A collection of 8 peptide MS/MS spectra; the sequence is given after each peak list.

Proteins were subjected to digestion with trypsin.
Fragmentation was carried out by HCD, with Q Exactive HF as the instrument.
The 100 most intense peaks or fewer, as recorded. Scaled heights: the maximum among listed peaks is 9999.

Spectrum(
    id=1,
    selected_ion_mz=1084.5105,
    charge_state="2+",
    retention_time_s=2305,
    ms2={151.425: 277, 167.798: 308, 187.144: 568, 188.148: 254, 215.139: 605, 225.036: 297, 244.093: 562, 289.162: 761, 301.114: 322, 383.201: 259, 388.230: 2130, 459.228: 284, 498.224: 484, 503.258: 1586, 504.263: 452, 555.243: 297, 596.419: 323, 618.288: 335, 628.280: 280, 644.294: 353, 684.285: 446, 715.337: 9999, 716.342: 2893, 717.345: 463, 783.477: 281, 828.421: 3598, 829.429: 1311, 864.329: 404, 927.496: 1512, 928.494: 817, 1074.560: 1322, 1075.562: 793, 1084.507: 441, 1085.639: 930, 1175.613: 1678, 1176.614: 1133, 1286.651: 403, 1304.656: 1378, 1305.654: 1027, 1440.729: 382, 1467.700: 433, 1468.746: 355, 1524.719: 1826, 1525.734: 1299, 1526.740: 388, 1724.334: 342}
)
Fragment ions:
ion	m/z
y3 +GGR	289.162
y4 +V	388.230
y5 +D	503.258
y6 +D	618.288
y7 +P	715.337
y8 +I	828.421
y9 +V	927.496
y10 +F	1074.560
y11 +T	1175.613
y12 +E	1304.656
y13 +Y	1467.700
y14 +G	1524.719
b2 +TL	215.139
b6	644.294
y12-H2O	1286.651
b4-H2O	383.201
b5-NH3	498.224
b7-NH3	684.285
a2	187.144
precursor^2+	1084.507
internal-NE	244.093
internal-ADN	301.114
y5 iso1	504.263
y7 iso1	716.342
y7 iso2	717.345
y8 iso1	829.429
y9 iso1	928.494
y10 iso1	1075.562
y11 iso1	1176.614
y12 iso1	1305.654
y14 iso1	1525.734
y14 iso2	1526.740
Match: TLADNEGYETFVIPDDVGGR
Probability correct: 0.99

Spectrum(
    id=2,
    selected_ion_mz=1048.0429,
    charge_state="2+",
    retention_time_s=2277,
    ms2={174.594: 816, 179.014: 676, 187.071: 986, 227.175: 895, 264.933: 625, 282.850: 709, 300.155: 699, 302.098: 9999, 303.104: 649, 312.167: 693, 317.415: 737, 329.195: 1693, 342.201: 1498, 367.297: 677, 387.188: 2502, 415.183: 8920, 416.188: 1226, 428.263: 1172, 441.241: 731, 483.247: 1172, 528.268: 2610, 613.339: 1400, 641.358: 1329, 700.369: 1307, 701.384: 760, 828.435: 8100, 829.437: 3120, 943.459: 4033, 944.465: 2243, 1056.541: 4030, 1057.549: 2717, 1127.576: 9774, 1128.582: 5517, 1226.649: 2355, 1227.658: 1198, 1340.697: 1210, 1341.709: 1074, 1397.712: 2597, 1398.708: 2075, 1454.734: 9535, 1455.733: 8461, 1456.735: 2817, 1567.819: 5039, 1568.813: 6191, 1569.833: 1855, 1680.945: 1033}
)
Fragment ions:
ion	m/z
y3 +GPR	329.195
y4 +V	428.263
y6 +GQ	613.339
y7 +S	700.369
y9 +GA	828.435
y10 +D	943.459
y11 +I	1056.541
y12 +A	1127.576
y13 +V	1226.649
y14 +N	1340.697
y15 +G	1397.712
y16 +G	1454.734
y17 +L	1567.819
b2 +DA	187.071
b3 +D	302.098
b4 +L	415.183
b5 +I	528.268
b6 +L	641.358
y3-NH3	312.167
a4	387.188
internal-LI	227.175
internal-ADL	300.155
internal-DLI	342.201
b3 iso1	303.104
b4 iso1	416.188
y9 iso1	829.437
y10 iso1	944.465
y11 iso1	1057.549
y12 iso1	1128.582
y13 iso1	1227.658
y14 iso1	1341.709
y15 iso1	1398.708
y16 iso1	1455.733
y16 iso2	1456.735
y17 iso1	1568.813
Match: DADLILGGNVAIDGASGQVGPR
Probability correct: 0.99

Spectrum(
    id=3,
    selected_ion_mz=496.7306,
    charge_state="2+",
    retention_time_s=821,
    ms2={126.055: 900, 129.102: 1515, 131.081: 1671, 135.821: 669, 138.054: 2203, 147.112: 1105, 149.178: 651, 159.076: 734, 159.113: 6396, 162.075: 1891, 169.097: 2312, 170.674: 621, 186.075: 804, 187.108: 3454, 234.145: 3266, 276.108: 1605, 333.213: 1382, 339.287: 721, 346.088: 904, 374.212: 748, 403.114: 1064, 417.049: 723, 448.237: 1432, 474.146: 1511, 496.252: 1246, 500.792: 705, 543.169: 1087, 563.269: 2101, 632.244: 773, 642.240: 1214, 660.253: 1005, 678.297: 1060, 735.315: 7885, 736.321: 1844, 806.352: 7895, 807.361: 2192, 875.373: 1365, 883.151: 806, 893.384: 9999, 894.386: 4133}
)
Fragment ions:
ion	m/z
y1 +K	147.112
y2 +S	234.145
y3 +V	333.213
y4 +D	448.237
y5 +D	563.269
y6 +D	678.297
y7 +G	735.315
y8 +A	806.352
y9 +S	893.384
b2 +VS	187.108
b7	660.253
y1-H2O	129.102
y9-H2O	875.373
b2-H2O	169.097
b7-H2O	642.240
a2	159.113
internal-SA-CO	131.081
internal-SA	159.076
internal-DDD	346.088
y7 iso1	736.321
y8 iso1	807.361
y9 iso1	894.386
Match: VSAGDDDVSK
Probability correct: 0.99

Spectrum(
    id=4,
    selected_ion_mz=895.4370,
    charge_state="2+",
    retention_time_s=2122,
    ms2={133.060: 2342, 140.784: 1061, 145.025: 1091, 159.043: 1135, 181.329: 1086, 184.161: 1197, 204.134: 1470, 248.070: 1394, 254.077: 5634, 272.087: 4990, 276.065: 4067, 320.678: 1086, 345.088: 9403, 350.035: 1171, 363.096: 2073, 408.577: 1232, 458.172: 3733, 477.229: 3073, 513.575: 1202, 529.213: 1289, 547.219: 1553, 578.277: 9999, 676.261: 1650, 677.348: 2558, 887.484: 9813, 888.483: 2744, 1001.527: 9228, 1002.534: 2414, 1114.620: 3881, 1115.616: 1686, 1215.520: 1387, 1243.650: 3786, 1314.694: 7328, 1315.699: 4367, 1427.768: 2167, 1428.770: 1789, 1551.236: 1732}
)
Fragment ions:
ion	m/z
y2 +GK	204.134
y5 +TGD	477.229
y6 +T	578.277
y7 +V	677.348
y9 +PL	887.484
y10 +N	1001.527
y11 +I	1114.620
y12 +E	1243.650
y13 +A	1314.694
y14 +I	1427.768
b2 +DC(cam)	276.065
b3 +S	363.096
b5 +IA	547.219
b6 +E	676.261
b3-H2O	345.088
b4-H2O	458.172
b5-H2O	529.213
a2	248.070
y9 iso1	888.483
y10 iso1	1002.534
y11 iso1	1115.616
y13 iso1	1315.699
y14 iso1	1428.770
Match: DC(cam)SIAEINPLVTTGDGK
Probability correct: 0.99

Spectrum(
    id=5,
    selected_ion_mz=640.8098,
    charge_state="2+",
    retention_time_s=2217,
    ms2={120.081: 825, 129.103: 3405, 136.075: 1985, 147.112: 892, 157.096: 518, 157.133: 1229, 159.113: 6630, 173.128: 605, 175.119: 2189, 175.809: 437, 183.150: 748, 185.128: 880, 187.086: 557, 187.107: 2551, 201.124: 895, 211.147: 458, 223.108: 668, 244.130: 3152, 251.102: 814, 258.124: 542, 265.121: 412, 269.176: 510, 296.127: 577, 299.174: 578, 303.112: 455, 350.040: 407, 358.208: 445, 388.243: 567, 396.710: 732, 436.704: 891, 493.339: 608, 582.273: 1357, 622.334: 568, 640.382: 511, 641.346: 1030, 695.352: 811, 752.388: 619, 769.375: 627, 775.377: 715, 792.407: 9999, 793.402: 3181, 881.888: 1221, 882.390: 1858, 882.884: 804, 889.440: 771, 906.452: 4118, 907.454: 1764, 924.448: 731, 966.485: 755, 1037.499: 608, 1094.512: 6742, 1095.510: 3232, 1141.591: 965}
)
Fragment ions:
ion	m/z
y1 +R	175.119
y4 +FME	582.273
y5 +L	695.352
y6 +P	792.407
y6^2+	396.710
y7 +N	906.452
y8 +M	1037.499
y9 +G	1094.512
b2 +SV	187.107
b3 +G	244.130
y6-NH3	775.377
a2	159.113
internal-VG-CO	129.103
internal-VG	157.096
internal-GMN	303.112
imm(F)	120.081
y7 iso1	907.454
y9 iso1	1095.510
Match: SVGMNPLFMER
Probability correct: 0.99

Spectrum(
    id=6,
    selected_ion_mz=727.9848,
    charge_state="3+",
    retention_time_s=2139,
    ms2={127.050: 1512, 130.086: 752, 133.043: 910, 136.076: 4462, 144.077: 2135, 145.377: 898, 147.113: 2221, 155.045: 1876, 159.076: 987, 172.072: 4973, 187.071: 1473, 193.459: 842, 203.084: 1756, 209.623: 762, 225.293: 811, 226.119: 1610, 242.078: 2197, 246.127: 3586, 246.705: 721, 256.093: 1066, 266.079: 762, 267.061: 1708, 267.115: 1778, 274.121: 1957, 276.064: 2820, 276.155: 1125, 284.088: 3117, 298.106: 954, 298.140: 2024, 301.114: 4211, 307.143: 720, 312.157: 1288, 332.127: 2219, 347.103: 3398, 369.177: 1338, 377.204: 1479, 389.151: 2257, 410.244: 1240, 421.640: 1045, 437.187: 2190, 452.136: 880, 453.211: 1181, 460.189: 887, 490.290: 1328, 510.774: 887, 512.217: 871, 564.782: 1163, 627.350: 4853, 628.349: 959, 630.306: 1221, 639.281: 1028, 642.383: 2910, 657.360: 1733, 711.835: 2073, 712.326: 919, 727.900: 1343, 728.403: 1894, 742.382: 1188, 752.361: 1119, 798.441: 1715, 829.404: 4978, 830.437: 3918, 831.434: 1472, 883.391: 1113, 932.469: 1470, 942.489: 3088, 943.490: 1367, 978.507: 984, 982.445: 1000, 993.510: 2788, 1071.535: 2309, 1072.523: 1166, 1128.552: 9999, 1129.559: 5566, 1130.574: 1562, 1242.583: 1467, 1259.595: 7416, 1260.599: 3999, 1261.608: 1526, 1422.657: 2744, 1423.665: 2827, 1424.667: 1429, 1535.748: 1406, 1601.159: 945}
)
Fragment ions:
ion	m/z
y1 +K	147.113
y2 +E	276.155
y3 +T	377.204
y4 +L	490.290
y5 +H	627.350
y6 +D	742.382
y7 +S	829.404
y8 +I	942.489
y9 +E	1071.535
y10 +G	1128.552
y10^2+	564.782
y11 +M	1259.595
y11^2+	630.306
y12 +Y	1422.657
y12^2+	711.835
y13 +L	1535.748
b2 +NG	172.072
b3 +E	301.114
y1-NH3	130.086
y11-NH3	1242.583
b2-NH3	155.045
b3-NH3	284.088
a2	144.077
internal-GE-CO	159.076
internal-GE	187.071
internal-C(cam)L-CO	246.127
internal-C(cam)L	274.121
internal-DC(cam)	276.064
internal-ADC(cam)	347.103
internal-DC(cam)L	389.151
internal-C(cam)LY	437.187
internal-ISDH	453.211
internal-ADC(cam)L	460.189
imm(C(cam))	133.043
imm(Y)	136.076
y5 iso1	628.349
y8 iso1	943.490
y10 iso1	1129.559
y11 iso1	1260.599
y11 iso2	1261.608
y12 iso1	1423.665
y12 iso2	1424.667
Match: NGEADC(cam)LYMGEISDHLTEK
Probability correct: 0.99

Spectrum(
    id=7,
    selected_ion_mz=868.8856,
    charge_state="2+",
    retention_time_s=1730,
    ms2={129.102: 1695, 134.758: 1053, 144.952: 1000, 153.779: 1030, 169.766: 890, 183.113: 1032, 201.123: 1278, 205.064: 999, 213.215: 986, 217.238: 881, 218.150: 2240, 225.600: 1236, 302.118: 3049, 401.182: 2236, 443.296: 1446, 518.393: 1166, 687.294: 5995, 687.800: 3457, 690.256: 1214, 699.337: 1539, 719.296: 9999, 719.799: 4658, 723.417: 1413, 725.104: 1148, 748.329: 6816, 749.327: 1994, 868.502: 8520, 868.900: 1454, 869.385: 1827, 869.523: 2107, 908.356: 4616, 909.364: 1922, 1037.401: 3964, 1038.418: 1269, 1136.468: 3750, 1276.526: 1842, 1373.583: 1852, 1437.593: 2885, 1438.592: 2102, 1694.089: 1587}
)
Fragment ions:
ion	m/z
y2 +AK	218.150
y7	748.329
y8 +C(cam)	908.356
y9 +E	1037.401
y10 +V	1136.468
y13^2+ +PGM(ox)	719.296
b2 +LS	201.123
y1-H2O	129.102
y12-CH4SO	1276.526
y13-CH4SO	1373.583
y13-CH4SO^2+	687.294
b2-H2O	183.113
internal-GM(ox)	205.064
internal-PGM(ox)	302.118
internal-VPGM(ox)	401.182
internal-PGM(ox)VEC(cam)	690.256
y13-CH4SO^2+ iso1	687.800
y13^2+ iso1	719.799
y7 iso1	749.327
y8 iso1	909.364
Match: LSVPGM(ox)VEC(cam)PSC(cam)GEAK
Probability correct: 0.85

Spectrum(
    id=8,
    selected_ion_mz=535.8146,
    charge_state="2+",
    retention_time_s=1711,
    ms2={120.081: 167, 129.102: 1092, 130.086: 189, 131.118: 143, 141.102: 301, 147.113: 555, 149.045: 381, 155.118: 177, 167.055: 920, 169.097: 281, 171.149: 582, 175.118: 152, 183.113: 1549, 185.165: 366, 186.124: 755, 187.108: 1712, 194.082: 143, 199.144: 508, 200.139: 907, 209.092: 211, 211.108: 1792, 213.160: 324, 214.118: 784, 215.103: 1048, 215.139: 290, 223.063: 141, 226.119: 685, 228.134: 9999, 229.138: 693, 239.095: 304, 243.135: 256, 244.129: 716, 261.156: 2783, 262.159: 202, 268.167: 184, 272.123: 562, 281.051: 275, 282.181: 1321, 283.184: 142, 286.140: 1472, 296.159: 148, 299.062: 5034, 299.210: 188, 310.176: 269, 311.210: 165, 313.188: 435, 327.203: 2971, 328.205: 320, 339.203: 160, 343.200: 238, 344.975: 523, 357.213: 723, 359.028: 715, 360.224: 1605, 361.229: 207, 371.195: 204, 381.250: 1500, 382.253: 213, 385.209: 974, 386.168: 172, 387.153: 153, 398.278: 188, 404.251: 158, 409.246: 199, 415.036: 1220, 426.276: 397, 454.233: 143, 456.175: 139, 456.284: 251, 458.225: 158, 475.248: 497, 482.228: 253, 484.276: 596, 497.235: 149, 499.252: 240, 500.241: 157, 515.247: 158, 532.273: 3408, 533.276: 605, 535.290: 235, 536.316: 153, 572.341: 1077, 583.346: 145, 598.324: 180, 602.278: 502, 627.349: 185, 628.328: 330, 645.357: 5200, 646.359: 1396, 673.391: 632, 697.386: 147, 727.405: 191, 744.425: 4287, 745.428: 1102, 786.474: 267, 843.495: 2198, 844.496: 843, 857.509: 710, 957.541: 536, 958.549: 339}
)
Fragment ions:
ion	m/z
y1 +K	147.113
y2 +N	261.156
y3 +V	360.224
y4 +D	475.248
y5 +G	532.273
y6 +I	645.357
y7 +V	744.425
y8 +V	843.495
y9 +N	957.541
b2 +LN	228.134
b3 +V	327.203
b4 +V	426.276
y1-H2O	129.102
y1-NH3	130.086
y2-NH3	244.129
y3-NH3	343.200
y4-NH3	458.225
y5-NH3	515.247
y6-H2O	627.349
y6-NH3	628.328
y7-NH3	727.405
b2-NH3	211.108
b3-NH3	310.176
b4-NH3	409.246
a2	200.139
a3	299.210
a4	398.278
internal-VV-CO	171.149
internal-VI-CO	185.165
internal-NV-CO	186.124
internal-DV-CO	187.108
internal-VV	199.144
internal-VI	213.160
internal-NV	214.118
internal-DV	215.103
internal-GDV	272.123
internal-IGD	286.140
internal-NVV	313.188
internal-VIGD	385.209
internal-GDVN	386.168
b2 iso1	229.138
y2 iso1	262.159
b3 iso1	328.205
y3 iso1	361.229
y5 iso1	533.276
y6 iso1	646.359
y7 iso1	745.428
y8 iso1	844.496
y9 iso1	958.549
Match: LNVVIGDVNK
Probability correct: 0.99